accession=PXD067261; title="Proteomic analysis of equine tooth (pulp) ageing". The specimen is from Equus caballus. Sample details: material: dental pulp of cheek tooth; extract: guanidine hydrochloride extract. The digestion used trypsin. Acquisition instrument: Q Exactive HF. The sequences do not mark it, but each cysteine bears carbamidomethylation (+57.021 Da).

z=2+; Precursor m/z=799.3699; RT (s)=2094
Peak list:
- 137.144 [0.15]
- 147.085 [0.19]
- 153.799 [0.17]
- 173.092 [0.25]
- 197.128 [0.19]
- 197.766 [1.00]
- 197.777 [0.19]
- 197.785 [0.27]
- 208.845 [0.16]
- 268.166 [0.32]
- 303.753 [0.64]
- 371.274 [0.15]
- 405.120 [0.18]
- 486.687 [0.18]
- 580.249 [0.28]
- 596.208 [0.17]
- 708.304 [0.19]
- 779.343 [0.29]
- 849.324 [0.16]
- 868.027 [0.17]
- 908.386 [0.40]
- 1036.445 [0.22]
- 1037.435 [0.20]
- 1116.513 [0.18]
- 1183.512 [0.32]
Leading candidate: LTAEFQEAQSSACR [90%]
Modifications: only the fixed ones | Formula: C65H104N20O25S | Monoisotopic mass: 1596.7202 Da | Mass error: +3.1 ppm | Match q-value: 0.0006 | From protein: Ribosome-binding protein 1 (RRBP1, F7D6B3) | Neutral mass: 1596.725 Da
Peak assignments:
ion	m/z
y8	908.386
y10	1183.512
b3-H2O	268.166
y7	779.343
y5	580.249
y9	1036.445
y6	708.304
b2-H2O	197.128